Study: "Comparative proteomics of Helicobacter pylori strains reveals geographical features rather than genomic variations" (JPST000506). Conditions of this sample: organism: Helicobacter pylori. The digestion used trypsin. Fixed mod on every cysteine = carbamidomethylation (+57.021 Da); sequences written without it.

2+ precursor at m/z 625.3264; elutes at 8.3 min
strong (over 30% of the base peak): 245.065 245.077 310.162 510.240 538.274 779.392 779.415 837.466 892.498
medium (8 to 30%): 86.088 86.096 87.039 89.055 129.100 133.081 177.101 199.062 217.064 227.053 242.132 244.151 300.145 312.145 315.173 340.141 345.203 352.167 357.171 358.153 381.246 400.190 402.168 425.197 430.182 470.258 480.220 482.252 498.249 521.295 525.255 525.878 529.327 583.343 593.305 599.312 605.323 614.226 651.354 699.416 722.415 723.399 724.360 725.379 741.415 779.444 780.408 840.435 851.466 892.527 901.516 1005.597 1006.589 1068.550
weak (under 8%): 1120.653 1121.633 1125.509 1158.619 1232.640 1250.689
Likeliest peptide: EDLLGALLDYK, probability 0.90
Mods: none
Molecular formula: C57H92N12O19
Calculated mass: 1248.6602 Da
Precursor mass error: -17.5 ppm
Share of listed intensity explained: 13%
Observed mass: 1248.638 Da
Assignments:
imm(L/I): 86.096
b2: 245.077
y3: 425.197
b6: 599.312
y6: 722.415
y7: 779.444
y8: 892.527
y9: 1005.597
y10: 1120.653